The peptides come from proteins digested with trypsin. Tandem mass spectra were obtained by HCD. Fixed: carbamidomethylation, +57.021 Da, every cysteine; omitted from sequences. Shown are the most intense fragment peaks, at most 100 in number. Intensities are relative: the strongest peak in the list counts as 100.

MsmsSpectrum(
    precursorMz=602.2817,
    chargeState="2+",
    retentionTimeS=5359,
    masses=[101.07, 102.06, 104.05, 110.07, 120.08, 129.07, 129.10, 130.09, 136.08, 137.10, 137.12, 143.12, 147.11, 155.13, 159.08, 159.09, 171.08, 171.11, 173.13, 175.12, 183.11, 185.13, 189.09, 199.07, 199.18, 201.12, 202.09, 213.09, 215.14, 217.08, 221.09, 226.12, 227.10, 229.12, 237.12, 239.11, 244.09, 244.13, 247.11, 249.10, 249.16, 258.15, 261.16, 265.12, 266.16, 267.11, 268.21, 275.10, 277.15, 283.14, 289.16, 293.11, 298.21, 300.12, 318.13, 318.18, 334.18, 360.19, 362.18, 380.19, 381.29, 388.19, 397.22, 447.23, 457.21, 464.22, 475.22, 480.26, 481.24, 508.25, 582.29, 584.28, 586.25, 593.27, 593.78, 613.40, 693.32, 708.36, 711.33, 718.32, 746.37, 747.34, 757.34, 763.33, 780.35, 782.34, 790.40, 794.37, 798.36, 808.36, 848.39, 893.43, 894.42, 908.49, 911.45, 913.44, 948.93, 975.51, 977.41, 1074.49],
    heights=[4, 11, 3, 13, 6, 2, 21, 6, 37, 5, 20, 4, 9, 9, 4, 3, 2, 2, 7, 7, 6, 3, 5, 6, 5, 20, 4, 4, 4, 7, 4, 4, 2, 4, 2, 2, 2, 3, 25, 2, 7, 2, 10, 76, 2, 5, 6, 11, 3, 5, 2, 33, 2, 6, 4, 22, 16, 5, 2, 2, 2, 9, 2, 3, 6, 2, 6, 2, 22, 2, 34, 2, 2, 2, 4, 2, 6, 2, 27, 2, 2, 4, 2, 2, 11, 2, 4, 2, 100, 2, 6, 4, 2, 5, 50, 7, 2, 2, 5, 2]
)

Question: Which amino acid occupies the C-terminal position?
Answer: Lysine, written K.

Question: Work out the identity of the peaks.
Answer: y1 +K 147.11; y2 +N 261.16; y3 +G 318.18; y4 +Y 481.24; y5 +T 582.29; y6 +E 711.33; y7 +S 798.36; y8 +L 911.45; b2 +EY 293.11; y1-H2O 129.10; y1-NH3 130.09; y2-NH3 244.13; y6-H2O 693.32; y7-H2O 780.35; y8-H2O 893.43; y8-NH3 894.42; y8-H2O++ 447.23; b2-H2O 275.10; b3-H2O 388.19; b4-H2O 475.22; a1 102.06; a2 265.12; p-H2O++ 593.27; internal LS-CO 173.13; internal LS-H2O 183.11; internal SE-CO 189.09; internal SE-H2O 199.07; internal LS 201.12; internal SE 217.08; internal YG 221.09; internal YL-CO 249.16; internal YL 277.15; internal SET-H2O 300.12; internal SET 318.13; Y immonium 136.08

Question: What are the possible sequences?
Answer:
1. EYLSETYGNK, confident

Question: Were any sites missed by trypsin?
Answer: Missed cleavages: none.

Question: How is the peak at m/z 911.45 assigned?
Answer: That's y8 at m/z 911.45, in other words the last 8 residues (LSETYGNK), charge 1+.

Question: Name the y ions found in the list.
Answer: y1, y2, y3, y4, y5, y6, y7 and y8.